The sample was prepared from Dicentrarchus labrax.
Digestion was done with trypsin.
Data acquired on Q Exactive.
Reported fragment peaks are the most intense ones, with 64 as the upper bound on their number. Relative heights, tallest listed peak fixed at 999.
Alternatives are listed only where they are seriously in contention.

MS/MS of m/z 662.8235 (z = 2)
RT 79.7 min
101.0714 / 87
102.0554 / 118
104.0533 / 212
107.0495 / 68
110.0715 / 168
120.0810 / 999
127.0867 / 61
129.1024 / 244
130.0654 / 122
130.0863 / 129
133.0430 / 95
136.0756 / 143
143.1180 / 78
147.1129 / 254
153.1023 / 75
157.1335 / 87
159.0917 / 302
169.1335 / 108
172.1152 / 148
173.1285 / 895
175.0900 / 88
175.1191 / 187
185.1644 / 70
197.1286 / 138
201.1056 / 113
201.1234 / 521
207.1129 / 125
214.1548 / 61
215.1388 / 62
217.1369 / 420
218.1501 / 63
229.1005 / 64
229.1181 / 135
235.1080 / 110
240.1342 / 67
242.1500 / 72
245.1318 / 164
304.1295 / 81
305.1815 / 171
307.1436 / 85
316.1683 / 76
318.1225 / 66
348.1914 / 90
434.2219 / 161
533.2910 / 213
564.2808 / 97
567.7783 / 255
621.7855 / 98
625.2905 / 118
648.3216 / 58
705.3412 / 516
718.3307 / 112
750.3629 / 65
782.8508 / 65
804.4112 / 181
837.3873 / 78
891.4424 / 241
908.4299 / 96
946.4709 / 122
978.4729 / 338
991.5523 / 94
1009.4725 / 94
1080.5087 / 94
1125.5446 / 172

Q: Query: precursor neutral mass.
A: 1323.632 Da, where the mass equals 2 times (m/z − 1.00728).

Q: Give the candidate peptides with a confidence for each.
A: MLATASWSGLC[+57.0215]K [99%]

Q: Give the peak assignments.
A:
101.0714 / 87 [none]
102.0554 / 118 [none]
104.0533 / 212 [imm M]
107.0495 / 68 [none]
110.0715 / 168 [none]
120.0810 / 999 [none]
127.0867 / 61 [none]
129.1024 / 244 [y1-H2O]
130.0654 / 122 [none]
130.0863 / 129 [y1-NH3]
133.0430 / 95 [imm C(cam)]
136.0756 / 143 [none]
143.1180 / 78 [none]
147.1129 / 254 [y1]
153.1023 / 75 [none]
157.1335 / 87 [none]
159.0917 / 302 [imm W]
169.1335 / 108 [none]
172.1152 / 148 [none]
173.1285 / 895 [none]
175.0900 / 88 [none]
175.1191 / 187 [none]
185.1644 / 70 [none]
197.1286 / 138 [none]
201.1056 / 113 [none]
201.1234 / 521 [none]
207.1129 / 125 [none]
214.1548 / 61 [none]
215.1388 / 62 [none]
217.1369 / 420 [a2]
218.1501 / 63 [none]
229.1005 / 64 [none]
229.1181 / 135 [none]
235.1080 / 110 [none]
240.1342 / 67 [none]
242.1500 / 72 [none]
245.1318 / 164 [b2]
304.1295 / 81 [none]
305.1815 / 171 [none]
307.1436 / 85 [y2]
316.1683 / 76 [b3]
318.1225 / 66 [none]
348.1914 / 90 [none]
434.2219 / 161 [none]
533.2910 / 213 [none]
564.2808 / 97 [y5]
567.7783 / 255 [none]
621.7855 / 98 [none]
625.2905 / 118 [none]
648.3216 / 58 [none]
705.3412 / 516 [none]
718.3307 / 112 [none]
750.3629 / 65 [y6]
782.8508 / 65 [none]
804.4112 / 181 [none]
837.3873 / 78 [y7]
891.4424 / 241 [none]
908.4299 / 96 [y8]
946.4709 / 122 [none]
978.4729 / 338 [none]
991.5523 / 94 [none]
1009.4725 / 94 [y9]
1080.5087 / 94 [y10]
1125.5446 / 172 [none]